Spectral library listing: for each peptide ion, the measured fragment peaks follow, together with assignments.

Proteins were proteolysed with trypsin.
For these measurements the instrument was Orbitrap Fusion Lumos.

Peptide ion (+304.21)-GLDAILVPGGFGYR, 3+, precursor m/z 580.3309
155.081 <2> "PG internal"
175.119 <3> "y1"
212.103 <3> "PGG internal"
226.813 <4>
226.829 <4>
295.677 <1>
331.174 <3>
331.198 <3>
359.171 <3> "PGGF internal"
362.235 <2> "b1"
377.187 <24> "y7 2+"
378.176 <2> "y3-NH3"
387.737 <2>
388.197 <2>
395.201 <2> "y3"
416.191 <2> "PGGFG internal"
454.208 <1>
475.319 <3> "b2"
542.271 <2> "y4"
551.260 <3>
582.267 <1> "y5-NH3"
589.343 <1>
590.346 <30> "b3"
596.282 <2>
599.293 <7> "y5"
633.388 <3> "a4"
639.285 <2> "y6-NH3"
656.314 <28> "y6"
660.380 <5>
661.383 <78> "b4"
693.334 <3>
735.358 <2>
736.340 <7> "y7-NH3"
746.472 <8> "a5"
753.366 <100> "y7"
773.464 <3>
774.466 <69> "b5"
852.433 <10> "y8"
859.554 <2> "a6"
886.549 <1>
887.550 <21> "b6"
965.517 <6> "y9"
986.620 <2> "b7"
Assignment confidence: very high, 99%

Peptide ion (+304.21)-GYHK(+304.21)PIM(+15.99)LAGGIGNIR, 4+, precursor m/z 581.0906
226.821 <70>
230.170 <19>
233.180 <7>
305.214 <40> "intact tag"
317.685 <9>
323.224 <19>
331.682 <16> "b3 2+"
356.226 <7>
358.179 <15> "PIM(+15.99) internal"
365.557 <25> "b4 3+"
388.287 <36>
390.304 <7>
397.909 <5> "b5 3+"
404.283 <18>
418.298 <18>
450.316 <11>
451.319 <53>
467.273 <15>
468.276 <37>
470.554 <15>
477.001 <11>
484.614 <25> "b7 3+"
525.297 <27> "b2"
547.832 <75> "b4 2+"
571.837 <22>
590.714 <29>
608.260 <9>
612.357 <9>
629.372 <8> "y6"
651.437 <9>
662.355 <8> "b3"
679.381 <6>
686.392 <44> "y7"
694.439 <14>
695.446 <23>
711.398 <12>
712.406 <18>
757.429 <34> "y8"
760.941 <14>
780.479 <7>
789.453 <18>
790.965 <8>
791.472 <12>
792.486 <6>
857.504 <6>
858.505 <14>
870.516 <24> "y9"
929.540 <6>
930.544 <9>
932.557 <8>
933.546 <7>
935.454 <5>
953.549 <14> "y10-CH4SO"
983.538 <5>
988.571 <5>
999.601 <19>
1000.578 <65>
1001.578 <100>
1003.583 <59>
1006.594 <92>
1017.552 <6> "y10"
1155.756 <4>
1163.684 <8> "y12-CH4SO"
2176.866 <5>
Assignment confidence: very high, 98%

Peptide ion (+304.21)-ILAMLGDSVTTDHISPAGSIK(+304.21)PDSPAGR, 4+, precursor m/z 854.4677
110.071 <18> "immonium H"
223.154 <5> "HI-CO internal"
226.811 <6>
226.827 <20>
230.169 <7>
251.150 <8> "HI internal"
305.214 <10> "intact tag"
354.139 <6> "TDH internal"
367.233 <5>
390.304 <8> "a1"
400.230 <8> "y4"
418.297 <27> "b1"
423.775 <14>
452.285 <7>
455.186 <7> "TTDH internal"
487.261 <86> "y5"
531.381 <20> "b2"
550.325 <12>
553.314 <8>
566.324 <6> "y8 2+"
593.842 <6>
602.418 <41> "b3"
632.019 <12> "y16 3+"
653.372 <8>
694.893 <7> "y11 2+"
699.340 <37> "y7"
730.410 <6> "y12 2+"
733.458 <52> "b4"
738.061 <8>
778.937 <61> "y13 2+"
799.761 <12> "y21 3+"
822.453 <100> "y14 2+"
829.939 <36> "b13 2+"
846.541 <23> "b5"
878.995 <37> "y15 2+"
903.561 <6> "b6"
906.510 <8>
929.996 <15> "b15 2+"
945.568 <5>
947.522 <18> "y16 2+"
976.873 <7> "b23 3+"
1005.038 <13> "y17 2+"
1018.591 <24> "b7"
1085.575 <15>
1087.599 <16>
1105.620 <14> "b8"
1106.080 <15> "y19 2+"
1131.640 <6> "y8"
1157.641 <9>
1186.677 <5> "b9-H2O"
1199.633 <8>
1204.682 <8> "b9"
1285.156 <10> "y23 2+"
1388.776 <6> "y11"
1399.741 <7>
1482.757 <6>
1485.773 <6>
1486.781 <9>
1488.776 <5>
1499.771 <6>
1521.810 <21> "b12"
1556.870 <16> "y13"
1643.893 <14> "y14"
2981.381 <5>
Assignment confidence: very high, 99%

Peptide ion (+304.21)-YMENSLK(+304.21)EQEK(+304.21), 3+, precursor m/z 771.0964
226.821 <31>
230.170 <43>
232.176 <12>
233.180 <16>
305.214 <26> "intact tag"
362.235 <11>
388.287 <12>
440.282 <8> "a1"
451.319 <53> "y1"
463.282 <13>
468.276 <24> "b1"
546.316 <4>
564.331 <25>
564.403 <62>
580.361 <12> "y2"
599.315 <10> "b2"
635.385 <5> "y5 2+"
649.419 <6>
659.403 <4>
677.413 <28>
679.431 <11>
708.419 <14> "y3"
728.361 <15> "b3"
736.451 <34>
761.957 <23>
765.422 <14> "p-NH3 3+"
802.433 <12> "b8 2+"
805.471 <31>
837.461 <22> "y4"
842.401 <12> "b4"
847.481 <8>
856.986 <7> "y9 2+"
862.493 <9>
864.508 <19>
866.462 <8> "b9 2+"
922.504 <9> "y10 2+"
929.435 <12> "b5"
930.987 <10> "b10 2+"
939.995 <4>
977.512 <64>
1041.558 <15>
1075.575 <34>
1077.077 <78>
1078.575 <76>
1090.602 <21>
1108.617 <7>
1179.689 <5>
1236.709 <12>
1269.764 <7> "y5"
1311.754 <18>
1365.776 <11>
1379.783 <51>
1381.780 <82>
1382.788 <100>
1385.793 <69>
1410.787 <5>
1702.817 <4>
1984.002 <7>
1988.990 <11>
1990.990 <11>
1993.006 <12>
1995.025 <20>
1997.027 <21>
2001.031 <25>
Assignment confidence: very high, 99%